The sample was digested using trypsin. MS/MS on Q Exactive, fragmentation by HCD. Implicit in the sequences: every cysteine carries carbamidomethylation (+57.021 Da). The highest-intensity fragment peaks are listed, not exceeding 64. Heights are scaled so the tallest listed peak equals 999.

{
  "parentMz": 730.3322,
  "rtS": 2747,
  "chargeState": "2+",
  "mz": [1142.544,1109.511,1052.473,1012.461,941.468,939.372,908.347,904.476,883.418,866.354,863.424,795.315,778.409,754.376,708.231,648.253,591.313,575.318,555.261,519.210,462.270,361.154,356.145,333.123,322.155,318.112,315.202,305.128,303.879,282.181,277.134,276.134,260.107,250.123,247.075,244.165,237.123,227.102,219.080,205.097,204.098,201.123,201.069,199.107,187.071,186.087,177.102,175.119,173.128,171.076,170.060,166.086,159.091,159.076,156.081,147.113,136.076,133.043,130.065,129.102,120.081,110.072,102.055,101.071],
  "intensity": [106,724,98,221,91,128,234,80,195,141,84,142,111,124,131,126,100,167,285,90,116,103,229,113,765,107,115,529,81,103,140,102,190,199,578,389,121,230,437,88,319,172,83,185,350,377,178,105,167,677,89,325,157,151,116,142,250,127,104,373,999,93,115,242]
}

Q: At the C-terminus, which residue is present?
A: The residue is glycine (G).

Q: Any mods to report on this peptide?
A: Modifications to report: none.

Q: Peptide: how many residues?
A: Its length is 13 residues.

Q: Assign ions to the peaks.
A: 204.10 = y2 +QG | 778.41 = y7 | 941.47 = y8 +Y | 1142.54 = y10 +SN | 247.08 = b2 +DM | 318.11 = b3 +A | 1052.47 = b9 | 186.09 = y2-H2O | 187.07 = y2-NH3 | 219.08 = a2 | 101.07 = immonium Q | 102.06 = immonium E | 120.08 = immonium F | 136.08 = immonium Y

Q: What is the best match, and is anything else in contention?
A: DMASNYKELGFQG, probability 98%
Apparently also in the isolation window: WYPEEYEFAPK/2 at m/z 729.83, with 147.11 = y1 | 244.17 = y2 | 315.20 = y3 | 462.27 = y4 | 591.31 = y5 | 754.38 = y6 | 883.42 = y7 | 1012.46 = y8 | 1109.51 = y9